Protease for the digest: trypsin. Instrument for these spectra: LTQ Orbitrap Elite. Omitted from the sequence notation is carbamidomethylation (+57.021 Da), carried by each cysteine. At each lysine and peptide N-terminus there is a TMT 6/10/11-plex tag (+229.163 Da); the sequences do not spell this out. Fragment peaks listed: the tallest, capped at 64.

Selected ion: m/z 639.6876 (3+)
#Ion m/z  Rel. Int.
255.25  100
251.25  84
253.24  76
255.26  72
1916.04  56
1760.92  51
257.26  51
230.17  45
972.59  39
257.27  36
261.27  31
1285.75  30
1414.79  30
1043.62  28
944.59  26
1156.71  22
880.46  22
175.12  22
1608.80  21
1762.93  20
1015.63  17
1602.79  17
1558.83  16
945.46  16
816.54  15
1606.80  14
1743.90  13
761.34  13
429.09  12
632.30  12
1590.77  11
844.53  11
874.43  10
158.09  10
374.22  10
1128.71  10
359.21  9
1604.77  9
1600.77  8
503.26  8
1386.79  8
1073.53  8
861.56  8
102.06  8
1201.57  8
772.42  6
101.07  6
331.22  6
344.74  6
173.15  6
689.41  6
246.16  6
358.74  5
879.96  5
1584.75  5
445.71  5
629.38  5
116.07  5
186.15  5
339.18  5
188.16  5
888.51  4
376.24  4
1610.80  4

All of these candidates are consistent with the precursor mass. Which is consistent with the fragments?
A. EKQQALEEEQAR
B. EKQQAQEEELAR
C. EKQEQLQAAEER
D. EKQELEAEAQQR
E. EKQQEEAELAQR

Answer: A
b and y ions matched to peaks: 20 for A, 12 for B, 7 for C, 7 for D and 11 for E.

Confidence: 99%
Peak annotations: 101.07 [immonium Q], 102.06 [immonium E], 158.09 [y1-NH3], 175.12 [y1], 230.17 [tag ion], 246.16 [y2], 331.22 [a1], 358.74 [b2 2+], 359.21 [b1], 374.22 [y3], 503.26 [y4], 632.30 [y5], 761.34 [y6], 772.42 [b9 2+], 816.54 [a3], 844.53 [b3], 874.43 [y7], 944.59 [a4], 945.46 [y8], 972.59 [b4], 1015.63 [a5], 1043.62 [b5], 1073.53 [y9], 1128.71 [a6], 1156.71 [b6], 1201.57 [y10], 1285.75 [b7], 1414.79 [b8], 1558.83 [y11]